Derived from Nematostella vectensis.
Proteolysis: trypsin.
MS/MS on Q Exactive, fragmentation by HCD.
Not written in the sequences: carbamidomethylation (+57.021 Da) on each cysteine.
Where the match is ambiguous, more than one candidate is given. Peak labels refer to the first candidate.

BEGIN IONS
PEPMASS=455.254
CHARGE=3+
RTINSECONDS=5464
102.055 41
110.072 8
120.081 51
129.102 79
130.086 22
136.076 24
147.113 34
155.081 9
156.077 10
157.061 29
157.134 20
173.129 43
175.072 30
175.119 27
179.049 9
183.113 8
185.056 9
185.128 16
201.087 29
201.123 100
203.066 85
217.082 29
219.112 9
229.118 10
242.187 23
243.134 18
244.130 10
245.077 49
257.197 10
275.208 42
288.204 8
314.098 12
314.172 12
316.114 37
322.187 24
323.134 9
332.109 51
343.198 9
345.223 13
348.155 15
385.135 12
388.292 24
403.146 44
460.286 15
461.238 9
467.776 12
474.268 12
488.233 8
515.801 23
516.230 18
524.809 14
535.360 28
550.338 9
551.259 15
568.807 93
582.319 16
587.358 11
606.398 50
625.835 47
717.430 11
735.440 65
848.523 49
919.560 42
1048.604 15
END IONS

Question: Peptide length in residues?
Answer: It contains 12 residues.

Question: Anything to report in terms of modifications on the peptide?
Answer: No modifications to list.

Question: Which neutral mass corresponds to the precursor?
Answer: Take the m/z, subtract 1.00728, multiply what remains by 3, and you get 1362.740 Da.

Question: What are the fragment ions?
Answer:
ion	m/z
y1	147.11
y2	275.21
y3	388.29
y4	535.36
y5	606.40
y6	735.44
y7	848.52
y8	919.56
y8++	460.29
y9	1048.60
y9++	524.81
y10++	582.32
y11++	625.84
b2	201.12
b5	516.23
y1-H2O	129.10
y1-NH3	130.09
y2-H2O	257.20
y6-H2O	717.43
y9-H2O++	515.80
b2-H2O	183.11
a2	173.13
a5	488.23
AL-CO internal	157.13
SD-CO internal	175.07
SD-H2O internal	185.06
AL internal	185.13
EA internal	201.09
SD internal	203.07
DE-CO internal	217.08
AF internal	219.11
LK internal	242.19
LE internal	243.13
DE internal	245.08
SDE-H2O internal	314.10
EAL internal	314.17
DEA internal	316.11
SDE internal	332.11
EAF internal	348.16
SDEA internal	403.15
LEAF internal	461.24
imm(E)	102.06
imm(F)	120.08

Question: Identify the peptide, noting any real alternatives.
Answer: ISDEALEAFLKK
How sure: 0.99

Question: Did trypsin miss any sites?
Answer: Missed sites: 1, after K11.

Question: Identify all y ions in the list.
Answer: y1, y2, y3, y4, y5, y6, y7, y8, y9, y10 and y11.

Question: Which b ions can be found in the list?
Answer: b2 and b5.